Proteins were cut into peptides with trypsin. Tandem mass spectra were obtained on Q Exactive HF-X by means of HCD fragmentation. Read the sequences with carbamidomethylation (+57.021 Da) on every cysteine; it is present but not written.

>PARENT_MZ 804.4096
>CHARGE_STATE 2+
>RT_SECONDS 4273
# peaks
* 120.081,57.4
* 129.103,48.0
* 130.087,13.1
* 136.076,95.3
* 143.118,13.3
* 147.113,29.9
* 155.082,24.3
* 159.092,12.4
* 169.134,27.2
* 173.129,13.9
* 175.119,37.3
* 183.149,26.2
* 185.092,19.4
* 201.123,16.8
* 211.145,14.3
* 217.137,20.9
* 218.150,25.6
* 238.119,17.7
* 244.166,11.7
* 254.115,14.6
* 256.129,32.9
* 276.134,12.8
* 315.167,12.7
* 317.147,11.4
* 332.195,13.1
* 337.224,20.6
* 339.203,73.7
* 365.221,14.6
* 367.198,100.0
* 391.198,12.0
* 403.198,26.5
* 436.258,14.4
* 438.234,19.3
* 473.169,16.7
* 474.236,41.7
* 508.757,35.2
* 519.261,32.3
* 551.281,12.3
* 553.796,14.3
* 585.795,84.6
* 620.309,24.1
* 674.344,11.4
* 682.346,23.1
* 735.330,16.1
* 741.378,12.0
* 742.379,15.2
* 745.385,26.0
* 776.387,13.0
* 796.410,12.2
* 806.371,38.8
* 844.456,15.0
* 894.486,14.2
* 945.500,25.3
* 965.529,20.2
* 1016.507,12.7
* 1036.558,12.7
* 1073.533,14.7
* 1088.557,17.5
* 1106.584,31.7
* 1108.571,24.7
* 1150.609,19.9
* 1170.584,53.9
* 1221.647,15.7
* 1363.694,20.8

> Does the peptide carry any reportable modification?
No, there is none to report.

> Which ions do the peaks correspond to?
{"imm. Y": 136.076, "y(1)": 175.119, "a(2)": 217.137, "y(5)": 674.344, "y(12) 2+": 682.346, "y(6)": 745.385, "y(7)": 844.456, "y(8)": 945.500, "y(9)": 1108.571, "y(12)": 1363.694}

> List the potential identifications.
LMPSAYTVAQELER (0.99)

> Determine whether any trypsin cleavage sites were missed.
None were missed.